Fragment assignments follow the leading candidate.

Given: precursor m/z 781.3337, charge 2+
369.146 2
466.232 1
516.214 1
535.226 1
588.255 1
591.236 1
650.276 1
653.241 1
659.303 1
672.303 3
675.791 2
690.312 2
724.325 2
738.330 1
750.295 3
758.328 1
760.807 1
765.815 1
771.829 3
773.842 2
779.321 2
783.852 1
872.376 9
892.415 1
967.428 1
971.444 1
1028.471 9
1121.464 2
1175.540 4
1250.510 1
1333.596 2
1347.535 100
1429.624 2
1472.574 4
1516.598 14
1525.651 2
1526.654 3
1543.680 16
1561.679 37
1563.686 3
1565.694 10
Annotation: {"y4": 466.23, "y6 +YE": 758.33, "y7 +N": 872.38, "y8 +V": 971.44, "y9 +G": 1028.47, "y10 +F": 1175.54, "y12 +GT": 1333.60, "y14++ +GG": 724.33, "b9": 690.31, "b11 +NY": 967.43, "y14-H2O": 1429.62, "b6-H2O": 369.15, "b7-H2O": 516.21, "b9-H2O": 672.30, "p": 1561.68}
Plausible peptides:
- GGGGGTFGVNYEMTSK (prob. 90%)
Chemical formula: C66H100N18O24S; Precursor mass error: -22.4 ppm; Cleavages seen: 9 of 15; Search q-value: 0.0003; Source protein: FAD-binding PCMH-type domain-containing protein (PDIGIT_LOCUS13729, A0A9W4XQH9); Protein positions: 271-286; Species: Periconia digitata; Order not shown by the fragments: G5-T6, M13-K16

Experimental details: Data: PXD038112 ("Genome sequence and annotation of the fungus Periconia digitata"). The sample under study is from Periconia digitata. Sample details: strain: Y3 (CNCM I-4278); material: mycelium. Digestion protease: trypsin. The peptides were measured on timsTOF Pro.